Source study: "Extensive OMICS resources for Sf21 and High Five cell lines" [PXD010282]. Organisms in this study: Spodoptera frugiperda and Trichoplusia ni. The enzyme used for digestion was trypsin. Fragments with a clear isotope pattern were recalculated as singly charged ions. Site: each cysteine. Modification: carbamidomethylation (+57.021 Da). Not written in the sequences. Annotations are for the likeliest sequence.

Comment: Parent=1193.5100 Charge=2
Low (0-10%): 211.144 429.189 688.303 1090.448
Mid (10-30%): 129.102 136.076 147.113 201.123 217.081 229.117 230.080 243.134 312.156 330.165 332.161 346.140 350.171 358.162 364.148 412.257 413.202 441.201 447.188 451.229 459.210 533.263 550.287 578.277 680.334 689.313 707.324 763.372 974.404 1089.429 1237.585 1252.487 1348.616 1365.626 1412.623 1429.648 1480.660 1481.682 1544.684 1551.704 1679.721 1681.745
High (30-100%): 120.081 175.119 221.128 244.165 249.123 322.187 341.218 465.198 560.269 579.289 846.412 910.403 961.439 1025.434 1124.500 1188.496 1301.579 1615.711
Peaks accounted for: y1 +R (175.119) | y2 +F (322.187) | y3 +E (451.229) | y4 +Q (579.289) | y5 +T (680.334) | y7 +M(ox)M(ox) (974.404) | y8 +D (1089.429) | y9 +Y (1252.487) | b2 +TF (249.123) | b3 +T (350.171) | b4 +D (465.198) | b5 +L (578.277) | b6 +E (707.324) | b12 (1412.623) | y6-CH4SO (763.372) | y7-CH4SO (910.403) | y8-CH4SO (1025.434) | y9-CH4SO (1188.496) | y10-CH4SO (1301.579) | y11-CH4SO (1429.648) | y13-CH4SO (1615.711) | b3-H2O (332.161) | b4-H2O (447.188) | b5-H2O (560.269) | b6-H2O (689.313) | a2 (221.128) | a5 (550.287) | internal DL-CO (201.123) | internal TD (217.081) | internal DL (229.117) | internal LE (243.134) | internal TDL-H2O (312.156) | internal TDL (330.165) | internal FTD-H2O (346.140) | internal DLE (358.162) | internal FTD (364.148) | internal TDLE (459.210) | Imm-F (120.081) | Imm-Y (136.076)
Possible identities:
1. TFTDLEADQLYDM(ox)M(ox)TQEFR, 99%
Modifications: oxidation on M13 and oxidation on M14
Chemical formula: C102H152N24O38S2
Precursor error: -3.6 ppm
Matched intensity: 68%
Bond coverage: 13 of 18
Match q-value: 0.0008
Neutral mass: 2385.005 Da
Residues whose order the peaks leave open: T1-F2, A7-L10